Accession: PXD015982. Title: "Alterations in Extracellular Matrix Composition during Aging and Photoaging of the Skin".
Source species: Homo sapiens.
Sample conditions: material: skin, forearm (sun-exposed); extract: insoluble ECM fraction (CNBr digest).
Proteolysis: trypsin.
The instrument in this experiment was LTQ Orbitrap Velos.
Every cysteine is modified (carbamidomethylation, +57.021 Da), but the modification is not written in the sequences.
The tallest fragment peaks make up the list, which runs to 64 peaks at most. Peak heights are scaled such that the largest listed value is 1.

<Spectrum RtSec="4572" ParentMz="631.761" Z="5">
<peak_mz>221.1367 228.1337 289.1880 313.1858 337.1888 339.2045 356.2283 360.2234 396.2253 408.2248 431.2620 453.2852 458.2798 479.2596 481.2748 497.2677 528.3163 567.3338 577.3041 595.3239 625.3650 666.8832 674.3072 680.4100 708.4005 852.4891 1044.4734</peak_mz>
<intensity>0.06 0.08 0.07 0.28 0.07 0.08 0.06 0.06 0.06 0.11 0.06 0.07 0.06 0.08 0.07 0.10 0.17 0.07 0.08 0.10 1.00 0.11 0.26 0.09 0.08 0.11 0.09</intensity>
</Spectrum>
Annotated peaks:
ion	m/z
y3 +AAK	289.1880
y4 +A	360.2234
y5 +A	431.2620
y6 +P	528.3163
y7 +P	625.3650
y7²⁺	313.1858
y10 +GGI	852.4891
y16²⁺	666.8832
VGA internal	228.1337
PPAA internal	337.1888
PPAAA internal	408.2248
PPAAAA internal	479.2596
PGVGGL internal	481.2748
Leading candidate: AAQFGLVGAAGLGGLGVGGLGVPGVGGLGGIPPAAAAK
Posterior probability: 60%
Lower-ranked matches: something else (40%)
Observed mass: 3153.769 Da